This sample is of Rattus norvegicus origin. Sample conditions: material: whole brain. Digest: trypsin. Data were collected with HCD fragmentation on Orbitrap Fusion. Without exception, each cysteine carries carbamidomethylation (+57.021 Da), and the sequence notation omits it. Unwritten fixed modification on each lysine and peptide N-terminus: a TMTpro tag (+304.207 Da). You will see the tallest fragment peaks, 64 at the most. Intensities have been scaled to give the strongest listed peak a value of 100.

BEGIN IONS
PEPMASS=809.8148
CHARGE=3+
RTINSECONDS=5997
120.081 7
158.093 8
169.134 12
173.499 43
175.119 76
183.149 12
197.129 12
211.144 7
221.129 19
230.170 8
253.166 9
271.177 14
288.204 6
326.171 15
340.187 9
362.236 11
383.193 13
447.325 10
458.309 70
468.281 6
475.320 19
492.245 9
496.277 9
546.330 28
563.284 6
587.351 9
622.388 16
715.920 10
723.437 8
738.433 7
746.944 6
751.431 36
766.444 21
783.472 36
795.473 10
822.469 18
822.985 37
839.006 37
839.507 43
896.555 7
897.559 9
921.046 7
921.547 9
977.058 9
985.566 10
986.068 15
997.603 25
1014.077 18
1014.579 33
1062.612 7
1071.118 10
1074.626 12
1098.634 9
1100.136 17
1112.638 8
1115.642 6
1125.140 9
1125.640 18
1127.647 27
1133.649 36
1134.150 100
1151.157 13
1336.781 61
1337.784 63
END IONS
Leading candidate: GIFEALRPLETLPVEGLIR (prob. 0.99)
Chemical formula: C106[13C]7H188N26[15N]2O30
Precursor mass error: +0.2 ppm
Assignments: 120.08: immonium F, 158.09: y1-NH3, 169.13: PV-CO internal, 175.12: y1, 183.15: PL-CO internal, 197.13: PV internal, 211.14: PL internal, 271.18: y2-NH3, 288.20: y2, 326.17: PVE internal, 340.19: PLE internal, 362.24: b1, 383.19: PVEG internal, 447.33: a2, 458.31: y4, 475.32: b2, 496.28: PVEGL internal, 546.33: b7^2+, 587.35: y5, 622.39: b3, 715.92: b10^2+, 723.44: a4, 738.43: y13-NH3^2+, 746.94: y13^2+, 751.43: b4, 766.44: b11^2+, 783.47: y7, 822.47: b5, 822.99: b12^2+, 839.01: y15^2+, 839.51: y15^2+ 13C, 896.56: y8, 921.05: b14^2+, 921.55: b14^2+ 13C, 977.06: y17^2+, 985.57: b15^2+, 986.07: b15^2+ 13C, 997.60: y9, 1014.08: b16^2+, 1014.58: b16^2+ 13C, 1074.63: b7-NH3, 1336.78: y12, 1337.78: y12 13C